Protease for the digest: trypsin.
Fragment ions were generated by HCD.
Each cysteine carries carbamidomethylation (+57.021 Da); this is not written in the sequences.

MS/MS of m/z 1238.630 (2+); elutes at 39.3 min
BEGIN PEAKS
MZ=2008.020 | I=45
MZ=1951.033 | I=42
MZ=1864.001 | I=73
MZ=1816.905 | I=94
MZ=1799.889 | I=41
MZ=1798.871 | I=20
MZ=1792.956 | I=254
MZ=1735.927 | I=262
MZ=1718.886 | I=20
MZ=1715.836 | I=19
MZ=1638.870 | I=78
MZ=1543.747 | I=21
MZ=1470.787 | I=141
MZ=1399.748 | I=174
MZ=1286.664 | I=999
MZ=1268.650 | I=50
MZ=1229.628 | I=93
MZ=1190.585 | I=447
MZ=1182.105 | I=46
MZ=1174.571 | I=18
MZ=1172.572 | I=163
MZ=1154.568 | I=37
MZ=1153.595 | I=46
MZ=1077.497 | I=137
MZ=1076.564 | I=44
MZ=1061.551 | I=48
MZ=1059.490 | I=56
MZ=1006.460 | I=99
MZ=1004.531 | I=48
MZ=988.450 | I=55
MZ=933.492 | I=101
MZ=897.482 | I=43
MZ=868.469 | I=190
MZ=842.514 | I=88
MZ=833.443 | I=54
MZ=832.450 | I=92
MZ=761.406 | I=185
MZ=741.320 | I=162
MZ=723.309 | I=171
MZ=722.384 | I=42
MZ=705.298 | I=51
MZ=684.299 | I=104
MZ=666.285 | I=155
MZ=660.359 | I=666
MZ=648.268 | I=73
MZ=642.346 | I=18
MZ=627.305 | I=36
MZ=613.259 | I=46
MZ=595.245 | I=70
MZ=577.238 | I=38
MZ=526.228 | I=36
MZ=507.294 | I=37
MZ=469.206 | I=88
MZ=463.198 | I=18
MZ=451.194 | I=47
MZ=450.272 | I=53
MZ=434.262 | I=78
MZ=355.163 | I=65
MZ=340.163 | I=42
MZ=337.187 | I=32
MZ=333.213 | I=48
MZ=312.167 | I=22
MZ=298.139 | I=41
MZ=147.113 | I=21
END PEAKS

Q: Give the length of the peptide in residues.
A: A total of 27 residues.

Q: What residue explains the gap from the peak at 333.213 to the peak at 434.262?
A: Observed 101.049, residue mass 101.048, matched to threonine (T).

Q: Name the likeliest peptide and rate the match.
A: {"GGGPAEGSAGPPAALPQQTATPETSVK": "99%"}

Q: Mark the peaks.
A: 1286.664 [y12], 660.359 [y6], 1190.585 [b15], 1735.927 [y17], 1792.956 [y18], 868.469 [y17^2], 761.406 [y7], 1399.748 [y13], 723.309 [b10-H2O], 1172.572 [b15-H2O], 741.320 [b10], 666.285 [b9-H2O], 1470.787 [y14], 1077.497 [b14], 684.299 [b9], 933.492 [y9], 1006.460 [b13], 1816.905 [b21], 1229.628 [precursor-H2O^2], 832.450 [y8], 469.206 [b6], 434.262 [y4], 1638.870 [y16], 1864.001 [y19], 595.245 [b8-H2O], 355.163 [internal GPAE], 1059.490 [b14-H2O], 988.450 [b13-H2O], 450.272 [internal PPAAL], 1268.650 [y12-H2O], 1004.531 [y21^2], 1061.551 [y10], 333.213 [y3], 451.194 [b6-H2O], 613.259 [b8], 340.163 [b5], 1951.033 [y20], 1799.889 [b21-H2O+i], 298.139 [internal PAE], 526.228 [b7], 337.187 [internal PPAA], 312.167 [a5], 147.113 [y1], 1543.747 [b18], 1798.871 [b21-H2O], 1715.836 [b20], 642.346 [y6-H2O]

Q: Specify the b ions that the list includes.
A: b5, b6, b7, b8, b9, b10, b13, b14, b15, b18, b20 and b21.

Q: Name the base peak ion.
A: The peak at m/z 1286.664 is the ion y12, which here means the last 12 residues (PQQTATPETSVK), charge 1+.